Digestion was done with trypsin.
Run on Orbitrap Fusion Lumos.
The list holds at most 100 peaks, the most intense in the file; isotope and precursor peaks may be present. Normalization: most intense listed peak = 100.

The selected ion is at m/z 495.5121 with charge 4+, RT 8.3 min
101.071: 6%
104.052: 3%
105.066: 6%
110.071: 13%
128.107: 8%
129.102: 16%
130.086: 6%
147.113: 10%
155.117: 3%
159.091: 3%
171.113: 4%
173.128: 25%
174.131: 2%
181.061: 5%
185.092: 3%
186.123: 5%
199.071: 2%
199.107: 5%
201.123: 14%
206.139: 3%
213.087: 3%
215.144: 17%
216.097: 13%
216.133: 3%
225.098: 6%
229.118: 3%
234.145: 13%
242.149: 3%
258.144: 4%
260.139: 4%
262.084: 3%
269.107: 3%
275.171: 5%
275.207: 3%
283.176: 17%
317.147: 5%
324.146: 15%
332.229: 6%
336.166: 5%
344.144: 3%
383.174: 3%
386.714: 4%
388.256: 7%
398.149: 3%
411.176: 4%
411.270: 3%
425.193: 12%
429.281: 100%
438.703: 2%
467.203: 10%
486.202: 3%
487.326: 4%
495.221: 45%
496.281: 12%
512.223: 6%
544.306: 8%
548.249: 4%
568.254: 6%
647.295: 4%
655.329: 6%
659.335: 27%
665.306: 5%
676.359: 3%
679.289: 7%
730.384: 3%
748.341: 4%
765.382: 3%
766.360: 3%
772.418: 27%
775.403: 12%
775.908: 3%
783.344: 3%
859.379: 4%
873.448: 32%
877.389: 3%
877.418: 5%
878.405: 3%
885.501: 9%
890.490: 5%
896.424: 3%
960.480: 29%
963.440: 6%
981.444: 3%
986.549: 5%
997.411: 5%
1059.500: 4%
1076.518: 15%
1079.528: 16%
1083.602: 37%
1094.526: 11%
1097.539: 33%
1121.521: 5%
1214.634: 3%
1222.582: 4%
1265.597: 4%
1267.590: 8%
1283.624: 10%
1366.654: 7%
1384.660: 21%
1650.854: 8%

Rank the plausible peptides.
LSQTPTHMPTILDDPGKK, probability 99%

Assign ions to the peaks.
147.113	y_1
275.207	y_2
332.229	y_3
429.281	y_4
215.144	y_4 2+
544.306	y_5
659.335	y_6
772.418	y_7
386.714	y_7 2+
258.144	y_7 3+
885.501	y_8
986.549	y_9
1083.602	y_10
1214.634	y_11
676.359	y_12 2+
775.403	y_14 2+
1650.854	y_15
201.123	b_2
765.382	b_7
896.424	b_8
1094.526	b_10
129.102	y_1-H2O
130.086	y_1-NH3
411.270	y_4-H2O
1076.518	b_10-H2O
173.128	a_2
171.113	int(TP-CO)
185.092	int(DP-CO)
186.123	int(GK)
199.107	int(TP)
213.087	int(DP)
216.097	int(SQ)
229.118	int(LD)
269.107	int(HM)
283.176	int(PGK)
317.147	int(SQT)
336.166	int(PTH)
344.144	int(LDD)
467.203	int(PTHM)
655.329	int(PTILDD)
665.306	int(PTHMPT)
101.071	imm Q
104.052	imm M
110.071	imm H
174.131	a_2 iso1
775.908	y_14 2+ iso1
Further peaks fit a co-eluting peptide: VTWHSPC[+57.0215]EVLQK [z=3] - y_2 275.171, y_3 388.256, y_4 487.326, y_7 873.448, y_8 960.480, b_8 997.411, y_9 1097.539, y_10 1283.624, y_11 1384.660